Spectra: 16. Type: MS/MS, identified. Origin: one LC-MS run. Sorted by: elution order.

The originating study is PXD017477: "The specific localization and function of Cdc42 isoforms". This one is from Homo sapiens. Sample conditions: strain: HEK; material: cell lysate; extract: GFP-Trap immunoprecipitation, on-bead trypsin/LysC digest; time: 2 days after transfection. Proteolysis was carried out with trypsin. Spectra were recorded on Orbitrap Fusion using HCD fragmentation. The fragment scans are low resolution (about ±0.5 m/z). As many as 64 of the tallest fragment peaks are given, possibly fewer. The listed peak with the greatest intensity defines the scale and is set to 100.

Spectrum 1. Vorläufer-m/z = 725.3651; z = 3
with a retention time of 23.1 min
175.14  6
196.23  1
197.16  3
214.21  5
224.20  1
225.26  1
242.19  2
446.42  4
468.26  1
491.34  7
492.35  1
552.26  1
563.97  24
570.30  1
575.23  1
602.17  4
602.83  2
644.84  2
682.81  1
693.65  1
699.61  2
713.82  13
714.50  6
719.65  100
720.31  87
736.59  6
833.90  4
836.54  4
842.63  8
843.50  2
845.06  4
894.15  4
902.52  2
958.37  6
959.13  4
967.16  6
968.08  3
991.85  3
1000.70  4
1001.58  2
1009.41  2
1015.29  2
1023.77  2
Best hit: QLEDTVALRQEREDSTQR
Reliability: 99%
Other contenders: none in contention
PTMs: none
Molecular formula: C87H148N30O35
Matched intensity: 73%
Taxon: Homo sapiens
Assignments:
175.14: y(1)+
214.21: a(2)+
446.42: y(7)++
491.34: y(4)+
492.35: y(4)+ isotope
563.97: y(14)+++
602.17: y(15)+++
719.65: parent-H2O+++
720.31: b(12)++
845.06: y(14)++
902.52: y(15)++
967.16: y(16)++
1000.70: b(17)++

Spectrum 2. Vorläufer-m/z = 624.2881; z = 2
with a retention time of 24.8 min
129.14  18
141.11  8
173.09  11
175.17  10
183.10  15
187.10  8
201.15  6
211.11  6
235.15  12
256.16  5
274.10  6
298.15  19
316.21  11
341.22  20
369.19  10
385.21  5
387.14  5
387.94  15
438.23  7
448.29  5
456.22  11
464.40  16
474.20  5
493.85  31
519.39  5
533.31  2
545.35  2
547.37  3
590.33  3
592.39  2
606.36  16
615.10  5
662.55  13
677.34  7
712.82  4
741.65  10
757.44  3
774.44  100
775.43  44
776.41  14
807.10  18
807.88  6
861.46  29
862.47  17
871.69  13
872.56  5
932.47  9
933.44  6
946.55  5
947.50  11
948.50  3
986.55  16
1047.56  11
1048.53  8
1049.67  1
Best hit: EADASPASAGICR
Reliability: 90%
Other contenders: none in contention
Taxon: Homo sapiens
Assignments:
173.09: a(2)+
175.17: y(1)+
183.10: b(2)-H2O+
201.15: b(2)+
298.15: b(3)-H2O+
316.21: b(3)+
369.19: b(4)-H2O+
387.14: b(4)+
387.94: y(8)++
448.29: y(4)+
456.22: b(5)-H2O+
474.20: b(5)+
519.39: y(5)+
606.36: y(6)+
677.34: y(7)+
757.44: y(8)-NH3+
774.44: y(8)+
775.43: y(8)+ isotope
861.46: y(9)+
862.47: y(9)+ isotope
932.47: y(10)+
933.44: y(10)+ isotope
1047.56: y(11)+
1048.53: y(11)+ isotope

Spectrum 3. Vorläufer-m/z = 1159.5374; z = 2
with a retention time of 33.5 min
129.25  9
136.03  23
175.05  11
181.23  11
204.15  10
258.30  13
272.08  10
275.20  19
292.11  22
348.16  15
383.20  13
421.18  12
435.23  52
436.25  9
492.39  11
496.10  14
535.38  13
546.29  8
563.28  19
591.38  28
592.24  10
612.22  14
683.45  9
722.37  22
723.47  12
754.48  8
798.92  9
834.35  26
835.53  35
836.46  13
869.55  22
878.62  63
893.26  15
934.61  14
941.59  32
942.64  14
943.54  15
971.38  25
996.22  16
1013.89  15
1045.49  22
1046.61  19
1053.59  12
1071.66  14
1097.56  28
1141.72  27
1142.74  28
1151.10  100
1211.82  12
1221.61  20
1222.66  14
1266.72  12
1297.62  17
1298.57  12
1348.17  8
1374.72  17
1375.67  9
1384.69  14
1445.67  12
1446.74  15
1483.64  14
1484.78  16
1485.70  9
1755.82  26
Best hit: YQEAAPNVANNTGPHAASCFGAK
Reliability: 90%
Other contenders: none in contention
Taxon: Homo sapiens
Assignments:
275.20: y(3)+
292.11: b(2)+
421.18: b(3)+
546.29: b(5)-NH3+
563.28: b(5)+
612.22: y(6)+
683.45: y(7)+
754.48: y(8)+
869.55: y(18)-H2O++
878.62: y(18)++
971.38: y(10)-NH3+
1045.49: y(11)+
1374.72: y(14)+
1375.67: y(14)+ isotope
1445.67: y(15)+
1755.82: y(18)+

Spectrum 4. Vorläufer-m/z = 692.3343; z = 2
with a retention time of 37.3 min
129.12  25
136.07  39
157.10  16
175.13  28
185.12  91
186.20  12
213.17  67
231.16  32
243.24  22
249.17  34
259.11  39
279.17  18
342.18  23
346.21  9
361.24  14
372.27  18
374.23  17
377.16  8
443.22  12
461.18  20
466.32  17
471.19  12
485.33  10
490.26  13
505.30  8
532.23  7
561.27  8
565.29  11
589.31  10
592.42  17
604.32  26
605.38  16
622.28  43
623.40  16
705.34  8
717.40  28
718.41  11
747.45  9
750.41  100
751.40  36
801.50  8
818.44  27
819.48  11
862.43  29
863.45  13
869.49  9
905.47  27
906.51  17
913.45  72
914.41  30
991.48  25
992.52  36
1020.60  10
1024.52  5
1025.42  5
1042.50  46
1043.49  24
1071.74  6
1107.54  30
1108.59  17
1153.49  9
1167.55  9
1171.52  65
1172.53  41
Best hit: VLEEYGAGVCSTR
Reliability: 90%
Other contenders: none in contention
Taxon: Homo sapiens
Assignments:
136.07: Imm-Y
157.10: y(1)-H2O+
175.13: y(1)+
185.12: a(2)+
213.17: b(2)+
259.11: y(2)-NH3+
342.18: b(3)+
346.21: y(3)-NH3+
443.22: a(4)+
466.32: y(4)+
471.19: b(4)+
565.29: y(5)+
604.32: y(6)-H2O+
622.28: y(6)+
623.40: y(6)+ isotope
750.41: y(8)+
751.40: y(8)+ isotope
913.45: y(9)+
914.41: y(9)+ isotope
1024.52: y(10)-H2O+
1042.50: y(10)+
1043.49: y(10)+ isotope
1153.49: y(11)-H2O+
1171.52: y(11)+
1172.53: y(11)+ isotope

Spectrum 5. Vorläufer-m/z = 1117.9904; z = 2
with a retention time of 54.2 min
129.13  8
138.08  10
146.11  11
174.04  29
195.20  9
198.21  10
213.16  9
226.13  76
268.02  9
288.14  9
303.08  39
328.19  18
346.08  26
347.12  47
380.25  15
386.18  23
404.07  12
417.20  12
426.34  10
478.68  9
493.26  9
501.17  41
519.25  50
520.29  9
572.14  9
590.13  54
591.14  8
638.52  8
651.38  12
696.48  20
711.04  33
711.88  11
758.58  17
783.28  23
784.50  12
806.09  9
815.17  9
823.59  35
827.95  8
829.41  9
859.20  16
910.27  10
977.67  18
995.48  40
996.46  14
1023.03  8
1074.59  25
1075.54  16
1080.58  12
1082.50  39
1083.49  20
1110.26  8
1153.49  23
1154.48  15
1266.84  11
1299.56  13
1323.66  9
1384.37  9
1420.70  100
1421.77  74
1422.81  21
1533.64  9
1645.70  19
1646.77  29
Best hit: [+42.0106]-METDAPQPGLASPDSPHDPCK
Reliability: 90%
Other contenders: none in contention
Taxon: Homo sapiens
Assignments:
129.13: y(1)-H2O+
146.11: a(1)+
174.04: b(1)+
303.08: b(2)+
347.12: y(3)+
386.18: b(3)-H2O+
404.07: b(3)+
501.17: b(4)-H2O+
519.25: b(4)+
520.29: b(4)+ isotope
572.14: b(5)-H2O+
590.13: b(5)+
591.14: b(5)+ isotope
696.48: y(6)+
711.04: y(14)++
783.28: y(7)+
815.17: b(7)+
823.59: y(16)++
859.20: y(17)++
995.48: y(9)+
996.46: y(9)+ isotope
1082.50: y(10)+
1083.49: y(10)+ isotope
1153.49: y(11)+ or b(11)+
1323.66: y(13)+
1420.70: y(14)+
1421.77: y(14)+ isotope
1645.70: y(16)+

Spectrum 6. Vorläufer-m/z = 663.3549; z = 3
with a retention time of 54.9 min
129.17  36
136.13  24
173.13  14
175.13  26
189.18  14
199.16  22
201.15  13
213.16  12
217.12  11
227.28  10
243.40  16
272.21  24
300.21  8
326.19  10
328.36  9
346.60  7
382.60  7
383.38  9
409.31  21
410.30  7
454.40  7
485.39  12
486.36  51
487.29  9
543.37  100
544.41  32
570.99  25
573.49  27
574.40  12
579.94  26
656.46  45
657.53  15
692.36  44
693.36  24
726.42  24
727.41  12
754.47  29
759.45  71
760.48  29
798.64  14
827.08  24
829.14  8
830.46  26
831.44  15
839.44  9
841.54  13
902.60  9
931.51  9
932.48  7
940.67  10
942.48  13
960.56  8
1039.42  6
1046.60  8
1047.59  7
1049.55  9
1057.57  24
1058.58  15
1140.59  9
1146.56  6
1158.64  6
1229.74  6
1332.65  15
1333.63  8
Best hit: ILREIESTDTACIGPTLR
Reliability: 90%
Other contenders: none in contention
Taxon: Homo sapiens
Assignments:
175.13: y(1)+
199.16: a(2)+
227.28: b(2)+
272.21: y(5)++
383.38: b(3)+
486.36: y(4)+
487.29: y(4)+ isotope
543.37: y(5)+
544.41: y(5)+ isotope
570.99: b(10)-H2O++
579.94: b(10)++
656.46: y(6)+
657.53: y(6)+ isotope
726.42: a(6)+
754.47: b(6)+
759.45: y(7)+
760.48: y(7)+ isotope
830.46: y(8)+
831.44: y(8)+ isotope
841.54: b(7)+
931.51: y(9)+
932.48: y(9)+ isotope
942.48: b(8)+
1046.60: y(10)+
1057.57: b(9)+
1058.58: b(9)+ isotope
1140.59: b(10)-H2O+
1158.64: b(10)+
1229.74: b(11)+
1332.65: b(12)+
1333.63: b(12)+ isotope

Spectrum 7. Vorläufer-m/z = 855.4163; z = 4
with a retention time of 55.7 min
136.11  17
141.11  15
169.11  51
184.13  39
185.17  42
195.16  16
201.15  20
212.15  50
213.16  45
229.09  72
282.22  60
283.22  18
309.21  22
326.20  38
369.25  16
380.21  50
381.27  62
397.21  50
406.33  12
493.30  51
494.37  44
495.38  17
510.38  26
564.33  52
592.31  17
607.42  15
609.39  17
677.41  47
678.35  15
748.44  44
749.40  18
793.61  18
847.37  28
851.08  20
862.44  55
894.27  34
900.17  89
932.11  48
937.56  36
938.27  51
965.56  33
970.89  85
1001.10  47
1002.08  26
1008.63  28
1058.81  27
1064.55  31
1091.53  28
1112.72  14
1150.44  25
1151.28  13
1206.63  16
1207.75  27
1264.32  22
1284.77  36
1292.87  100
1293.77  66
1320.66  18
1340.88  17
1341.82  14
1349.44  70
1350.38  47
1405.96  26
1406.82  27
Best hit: NNPAIVIIGNNGQIHYDHQNDGASQALASCQR
Reliability: 90%
Other contenders: none in contention
Taxon: Homo sapiens
Assignments:
136.11: Imm-Y
201.15: a(2)+
212.15: b(2)-NH3+
229.09: b(2)+
309.21: b(3)-NH3+
326.20: b(3)+
369.25: a(4)+
380.21: b(4)-NH3+
397.21: b(4)+
406.33: y(3)+
493.30: y(4)+
510.38: b(5)+
564.33: y(5)+
592.31: b(6)-NH3+
609.39: b(6)+
677.41: y(6)+
678.35: y(6)+ isotope
748.44: y(7)+
749.40: y(7)+ isotope
793.61: y(15)++
862.44: y(24)+++
900.17: y(25)+++
937.56: y(26)+++
970.89: y(27)+++
1001.10: y(18)++
1064.55: y(30)+++
1091.53: y(11)+
1112.72: y(20)-H2O++
1150.44: y(21)++
1206.63: y(12)+
1264.32: y(23)++
1292.87: y(24)++
1320.66: y(13)+
1349.44: y(25)++
1405.96: y(26)++

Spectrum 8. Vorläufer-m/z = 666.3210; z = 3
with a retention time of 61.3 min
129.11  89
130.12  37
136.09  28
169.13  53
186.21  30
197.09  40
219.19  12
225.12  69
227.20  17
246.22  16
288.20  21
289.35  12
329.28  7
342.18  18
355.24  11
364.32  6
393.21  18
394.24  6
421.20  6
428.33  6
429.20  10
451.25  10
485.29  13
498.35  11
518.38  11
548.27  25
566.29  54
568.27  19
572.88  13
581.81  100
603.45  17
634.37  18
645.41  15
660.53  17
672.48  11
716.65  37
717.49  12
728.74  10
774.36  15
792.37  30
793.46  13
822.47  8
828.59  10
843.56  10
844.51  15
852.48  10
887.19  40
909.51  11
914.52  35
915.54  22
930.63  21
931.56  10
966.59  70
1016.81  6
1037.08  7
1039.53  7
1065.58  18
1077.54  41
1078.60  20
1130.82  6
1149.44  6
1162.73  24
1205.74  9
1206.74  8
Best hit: HSPEDPEKYSCFALFVK
Reliability: 90%
Other contenders: none in contention
Taxon: Homo sapiens
Assignments:
129.11: y(1)-H2O+
136.09: Imm-Y
197.09: a(2)+
225.12: b(2)+
246.22: y(2)+
393.21: y(3)+
394.24: y(3)+ isotope
451.25: b(4)+
548.27: b(5)-H2O+
566.29: b(5)+
603.45: y(10)++
660.53: parent-H2O+++
716.65: y(12)++
774.36: b(7)-H2O+ or y(13)++
792.37: b(7)+
793.46: b(7)+ isotope
887.19: y(15)++
914.52: y(8)+
915.54: y(8)+ isotope
930.63: y(16)++
1077.54: y(9)+
1078.60: y(9)+ isotope
1205.74: y(10)+
1206.74: y(10)+ isotope

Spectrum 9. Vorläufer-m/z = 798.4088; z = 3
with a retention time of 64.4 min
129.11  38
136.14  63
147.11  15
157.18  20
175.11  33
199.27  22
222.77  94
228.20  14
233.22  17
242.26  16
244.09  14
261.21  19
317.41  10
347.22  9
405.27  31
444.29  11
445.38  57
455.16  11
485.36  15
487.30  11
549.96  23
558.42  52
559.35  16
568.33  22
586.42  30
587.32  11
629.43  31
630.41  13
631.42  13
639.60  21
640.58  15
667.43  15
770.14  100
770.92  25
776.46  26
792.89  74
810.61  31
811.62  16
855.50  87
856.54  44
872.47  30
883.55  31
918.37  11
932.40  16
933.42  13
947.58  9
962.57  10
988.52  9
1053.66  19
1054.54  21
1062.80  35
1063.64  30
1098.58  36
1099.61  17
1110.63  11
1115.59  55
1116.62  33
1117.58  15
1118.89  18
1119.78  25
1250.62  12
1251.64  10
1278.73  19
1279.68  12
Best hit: RLPYVPEPYYPESGWDRLR
Reliability: 99%
Other contenders: none in contention
PTMs: none
Molecular formula: C112H161N29O30
Matched intensity: 51%
Taxon: Homo sapiens
Assignments:
129.11: a(1)+
136.14: Imm-Y
157.18: y(1)-H2O+
175.11: y(1)+
222.77: y(3)++
242.26: a(2)+
444.29: y(3)+
445.38: y(7)++
558.42: y(9)++ or b(9)++
559.35: y(4)+
629.43: b(5)+
630.41: b(5)+ isotope
770.14: y(12)++
855.50: b(7)+
856.54: b(7)+ isotope
872.47: y(7)-NH3+
918.37: b(15)++
932.40: y(15)++
1053.66: b(17)++ or y(17)-H2O++
1062.80: y(17)++
1115.59: y(9)+ or b(9)+
1278.73: y(10)+ or b(10)+

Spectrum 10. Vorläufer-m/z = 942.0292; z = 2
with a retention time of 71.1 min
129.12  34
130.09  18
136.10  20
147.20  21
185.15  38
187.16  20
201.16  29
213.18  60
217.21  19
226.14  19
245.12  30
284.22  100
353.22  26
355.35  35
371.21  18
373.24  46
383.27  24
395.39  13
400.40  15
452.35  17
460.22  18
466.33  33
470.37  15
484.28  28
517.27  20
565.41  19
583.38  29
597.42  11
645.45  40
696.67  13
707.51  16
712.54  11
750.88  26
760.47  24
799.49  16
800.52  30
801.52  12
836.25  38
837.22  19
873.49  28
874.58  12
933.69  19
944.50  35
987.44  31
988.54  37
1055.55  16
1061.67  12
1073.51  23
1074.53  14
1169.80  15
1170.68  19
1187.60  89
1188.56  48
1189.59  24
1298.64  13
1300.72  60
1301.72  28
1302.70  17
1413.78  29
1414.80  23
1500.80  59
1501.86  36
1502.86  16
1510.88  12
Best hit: VLAVSLINEALDKGSPEK
Reliability: 99%
Other contenders: none in contention
PTMs: none
Molecular formula: C83H143N21O28
Matched intensity: 67%
Taxon: Homo sapiens
Assignments:
129.12: y(1)-H2O+
147.20: y(1)+
185.15: a(2)+
213.18: b(2)+
284.22: b(3)+
373.24: y(3)+
383.27: b(4)+
452.35: b(5)-H2O+
460.22: y(4)+
470.37: b(5)+
517.27: y(5)+
565.41: b(6)-H2O+
583.38: b(6)+
645.45: y(6)+
707.51: y(13)++
712.54: b(14)++
750.88: y(14)++
760.47: y(7)+
800.52: y(15)++
836.25: y(16)++
873.49: y(8)+
874.58: y(8)+ isotope
944.50: y(9)+
1055.55: y(10)-H2O+
1073.51: y(10)+
1074.53: y(10)+ isotope
1170.68: y(11)-NH3+
1187.60: y(11)+
1188.56: y(11)+ isotope
1300.72: y(12)+
1301.72: y(12)+ isotope
1413.78: y(13)+
1414.80: y(13)+ isotope
1500.80: y(14)+
1501.86: y(14)+ isotope
1510.88: b(15)+

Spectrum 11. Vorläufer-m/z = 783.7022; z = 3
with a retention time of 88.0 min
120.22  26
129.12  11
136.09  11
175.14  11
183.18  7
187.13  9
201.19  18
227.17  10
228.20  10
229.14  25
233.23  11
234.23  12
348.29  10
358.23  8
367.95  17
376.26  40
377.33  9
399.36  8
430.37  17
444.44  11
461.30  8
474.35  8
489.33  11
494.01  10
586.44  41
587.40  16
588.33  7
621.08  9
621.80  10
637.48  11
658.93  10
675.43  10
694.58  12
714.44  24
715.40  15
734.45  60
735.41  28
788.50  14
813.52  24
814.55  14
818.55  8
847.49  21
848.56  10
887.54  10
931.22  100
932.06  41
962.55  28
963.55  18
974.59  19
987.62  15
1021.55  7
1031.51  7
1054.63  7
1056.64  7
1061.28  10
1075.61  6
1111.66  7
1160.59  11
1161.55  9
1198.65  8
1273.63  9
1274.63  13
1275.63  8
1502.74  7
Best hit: LDFLPEMMVDHCSLNSSPVSK
Reliability: 90%
Other contenders: none in contention
Taxon: Homo sapiens
Assignments:
120.22: Imm-F
129.12: y(1)-H2O+
201.19: a(2)+
229.14: b(2)+
234.23: y(2)+
348.29: a(3)+
358.23: b(3)-H2O+ or b(6)++
376.26: b(3)+
377.33: b(3)+ isotope
430.37: y(4)+
461.30: a(4)+
489.33: b(4)+
586.44: b(5)+
621.08: y(17)+++
637.48: y(12)++
658.93: y(18)+++
813.52: y(8)-H2O+
814.55: y(8)-H2O+ isotope
931.22: y(17)++
987.62: y(18)++
1021.55: y(10)+
1061.28: y(19)++
1273.63: y(12)+

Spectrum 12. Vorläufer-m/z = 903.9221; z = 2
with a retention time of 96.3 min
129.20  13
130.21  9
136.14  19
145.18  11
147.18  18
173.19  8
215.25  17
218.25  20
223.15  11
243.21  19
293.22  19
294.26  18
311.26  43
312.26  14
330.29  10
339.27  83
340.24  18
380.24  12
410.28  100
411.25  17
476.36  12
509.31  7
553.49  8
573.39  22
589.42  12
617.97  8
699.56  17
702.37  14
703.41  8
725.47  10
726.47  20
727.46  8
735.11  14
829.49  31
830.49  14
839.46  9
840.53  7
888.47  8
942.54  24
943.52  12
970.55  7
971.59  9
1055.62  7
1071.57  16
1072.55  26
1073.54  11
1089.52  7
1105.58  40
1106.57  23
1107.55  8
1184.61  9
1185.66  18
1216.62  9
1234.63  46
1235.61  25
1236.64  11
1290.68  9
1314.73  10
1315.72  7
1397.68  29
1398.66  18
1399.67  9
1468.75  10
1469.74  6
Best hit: [-17.0265]-QNIAYEYLCHLEEAK
Reliability: 90%
Other contenders: none in contention
Taxon: Homo sapiens
Assignments:
129.20: y(1)-H2O+
136.14: Imm-Y
147.18: y(1)+
218.25: y(2)+
311.26: a(3)+
330.29: y(3)-NH3+
339.27: b(3)+
410.28: b(4)+
411.25: b(4)+ isotope
476.36: y(4)+
553.49: y(9)++
573.39: b(5)+
589.42: y(5)+
617.97: y(10)++
699.56: y(11)++
702.37: b(6)+
703.41: b(6)+ isotope
726.47: y(6)+
727.46: y(6)+ isotope
735.11: y(12)++
829.49: y(7)+
830.49: y(7)+ isotope
942.54: y(8)+
943.52: y(8)+ isotope
1105.58: y(9)+
1106.57: y(9)+ isotope
1216.62: y(10)-H2O+
1234.63: y(10)+
1235.61: y(10)+ isotope
1314.73: b(11)-NH3+
1315.72: b(11)-NH3+ isotope
1397.68: y(11)+
1398.66: y(11)+ isotope
1468.75: y(12)+
1469.74: y(12)+ isotope

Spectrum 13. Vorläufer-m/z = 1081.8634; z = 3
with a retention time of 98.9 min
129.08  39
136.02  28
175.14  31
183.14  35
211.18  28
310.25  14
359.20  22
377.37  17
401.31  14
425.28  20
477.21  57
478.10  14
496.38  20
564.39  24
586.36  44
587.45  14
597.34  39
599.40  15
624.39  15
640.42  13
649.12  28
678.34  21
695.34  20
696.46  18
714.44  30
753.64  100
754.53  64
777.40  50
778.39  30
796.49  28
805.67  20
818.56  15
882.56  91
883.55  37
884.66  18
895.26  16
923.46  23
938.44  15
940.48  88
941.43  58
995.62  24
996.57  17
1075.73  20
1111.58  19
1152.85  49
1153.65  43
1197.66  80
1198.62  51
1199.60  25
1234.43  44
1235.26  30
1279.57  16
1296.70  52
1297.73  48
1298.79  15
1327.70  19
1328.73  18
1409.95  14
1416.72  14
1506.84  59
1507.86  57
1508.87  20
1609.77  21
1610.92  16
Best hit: TGNKYNVYPTYDFACPIVDSIEGVTHALR
Reliability: 90%
Other contenders: none in contention
Taxon: Homo sapiens
Assignments:
136.02: Imm-Y
175.14: y(1)+
359.20: y(3)+
377.37: y(7)++
401.31: b(4)+
496.38: y(4)+
564.39: b(5)+
597.34: y(5)+
599.40: y(11)++
649.12: y(12)++
678.34: b(6)+
696.46: y(6)+
753.64: y(7)+ or y(14)++
777.40: b(7)+
778.39: b(7)+ isotope
796.49: y(15)-H2O++
805.67: y(15)++
882.56: y(8)+
883.55: y(8)+ isotope
923.46: b(8)-NH3+
940.48: b(8)+
941.43: b(8)+ isotope
995.62: y(9)+
996.57: y(9)+ isotope
1152.85: y(21)++
1197.66: y(11)+
1198.62: y(11)+ isotope
1234.43: y(22)++
1296.70: y(12)+
1297.73: y(12)+ isotope
1416.72: b(12)+
1506.84: y(14)+
1507.86: y(14)+ isotope
1609.77: y(15)+
1610.92: y(15)+ isotope

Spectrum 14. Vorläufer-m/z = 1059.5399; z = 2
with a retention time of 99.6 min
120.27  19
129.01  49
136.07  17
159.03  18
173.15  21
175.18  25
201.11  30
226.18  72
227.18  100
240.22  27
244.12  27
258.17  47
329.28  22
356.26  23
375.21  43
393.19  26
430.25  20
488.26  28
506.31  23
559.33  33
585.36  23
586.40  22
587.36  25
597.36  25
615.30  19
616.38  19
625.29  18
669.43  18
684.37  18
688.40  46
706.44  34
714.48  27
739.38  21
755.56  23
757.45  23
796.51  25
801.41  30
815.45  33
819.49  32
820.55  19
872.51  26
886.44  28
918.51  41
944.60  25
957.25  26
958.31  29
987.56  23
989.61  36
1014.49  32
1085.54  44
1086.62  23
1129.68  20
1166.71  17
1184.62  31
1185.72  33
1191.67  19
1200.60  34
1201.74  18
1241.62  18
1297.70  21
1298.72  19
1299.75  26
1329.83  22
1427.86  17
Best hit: SFSALAELVAAAKDQATAEQP
Reliability: 90%
Other contenders: none in contention
PTMs: none
Molecular formula: C92H148N24O33
Matched intensity: 42%
Taxon: Homo sapiens
Assignments:
226.18: y(2)-H2O+
227.18: y(2)-NH3+
244.12: y(2)+
356.26: y(3)-NH3+
375.21: b(4)-H2O+
393.19: b(4)+
488.26: b(5)-H2O+
506.31: b(5)+
559.33: b(6)-H2O+
616.38: y(6)+
688.40: b(7)-H2O+
706.44: b(7)+
801.41: b(8)-H2O+
819.49: b(8)+
820.55: b(8)+ isotope
918.51: b(9)+
987.56: y(9)+
989.61: b(10)+
1129.68: y(11)+
1200.60: y(12)+
1201.74: y(12)+ isotope
1299.75: y(13)+

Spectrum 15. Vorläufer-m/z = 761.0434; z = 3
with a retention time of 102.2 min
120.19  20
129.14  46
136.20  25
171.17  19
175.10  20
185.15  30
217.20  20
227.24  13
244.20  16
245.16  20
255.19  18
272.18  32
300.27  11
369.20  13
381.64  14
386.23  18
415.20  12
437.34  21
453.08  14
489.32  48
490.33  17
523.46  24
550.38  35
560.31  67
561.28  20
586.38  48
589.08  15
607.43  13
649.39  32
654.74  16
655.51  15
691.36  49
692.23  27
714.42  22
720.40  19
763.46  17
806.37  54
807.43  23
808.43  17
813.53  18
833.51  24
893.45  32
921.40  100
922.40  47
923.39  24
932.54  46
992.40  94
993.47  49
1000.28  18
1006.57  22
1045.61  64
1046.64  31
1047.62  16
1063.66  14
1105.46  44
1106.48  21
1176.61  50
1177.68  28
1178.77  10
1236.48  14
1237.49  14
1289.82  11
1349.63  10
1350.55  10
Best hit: LGIPDSHIVLMLADDMACNPR
Reliability: 90%
Other contenders: none in contention
Taxon: Homo sapiens
Assignments:
171.17: b(2)+
175.10: y(1)+
245.16: y(4)++
255.19: y(2)-NH3+
272.18: y(2)+
369.20: y(3)-NH3+
386.23: y(3)+
489.32: y(4)+
490.33: y(4)+ isotope
523.46: b(10)++
560.31: y(5)+
561.28: y(5)+ isotope
589.08: b(11)++
691.36: y(6)+
692.23: y(6)+ isotope
720.40: b(7)+
806.37: y(7)+
807.43: y(7)+ isotope
833.51: b(8)+
893.45: y(16)++
921.40: y(8)+
922.40: y(8)+ isotope
932.54: b(9)+
992.40: y(9)+
993.47: y(9)+ isotope
1045.61: b(10)+
1046.64: b(10)+ isotope
1105.46: y(10)+
1106.48: y(10)+ isotope
1176.61: b(11)+
1177.68: b(11)+ isotope
1236.48: y(11)+
1289.82: b(12)+
1349.63: y(12)+
1350.55: y(12)+ isotope

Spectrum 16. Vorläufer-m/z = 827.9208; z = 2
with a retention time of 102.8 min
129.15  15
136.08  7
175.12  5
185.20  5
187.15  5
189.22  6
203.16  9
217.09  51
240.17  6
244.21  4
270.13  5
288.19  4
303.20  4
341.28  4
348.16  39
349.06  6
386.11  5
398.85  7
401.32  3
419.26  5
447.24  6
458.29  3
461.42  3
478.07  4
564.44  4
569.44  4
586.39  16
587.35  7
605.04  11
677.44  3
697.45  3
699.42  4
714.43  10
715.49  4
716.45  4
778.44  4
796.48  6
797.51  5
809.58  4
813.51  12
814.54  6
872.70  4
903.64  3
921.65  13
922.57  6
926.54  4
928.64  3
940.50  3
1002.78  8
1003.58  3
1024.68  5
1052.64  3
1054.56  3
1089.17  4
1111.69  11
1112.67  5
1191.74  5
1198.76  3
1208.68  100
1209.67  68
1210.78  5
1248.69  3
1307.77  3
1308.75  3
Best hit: SEMVPSCPFIYIIR
Reliability: 90%
Other contenders: none in contention
Taxon: Homo sapiens
Assignments:
136.08: Imm-Y
175.12: y(1)+
189.22: a(2)+
217.09: b(2)+
270.13: y(2)-H2O+
288.19: y(2)+
348.16: b(3)+
401.32: y(3)+
419.26: a(4)+
447.24: b(4)+
461.42: y(7)++
564.44: y(4)+
605.04: y(10)++
677.44: y(5)+
716.45: b(7)-H2O+
813.51: b(8)-H2O+
814.54: b(8)-H2O+ isotope
921.65: y(7)+
922.57: y(7)+ isotope
1024.68: y(8)+
1111.69: y(9)+
1112.67: y(9)+ isotope
1191.74: y(10)-NH3+
1208.68: y(10)+
1209.67: y(10)+ isotope
1307.77: y(11)+
1308.75: y(11)+ isotope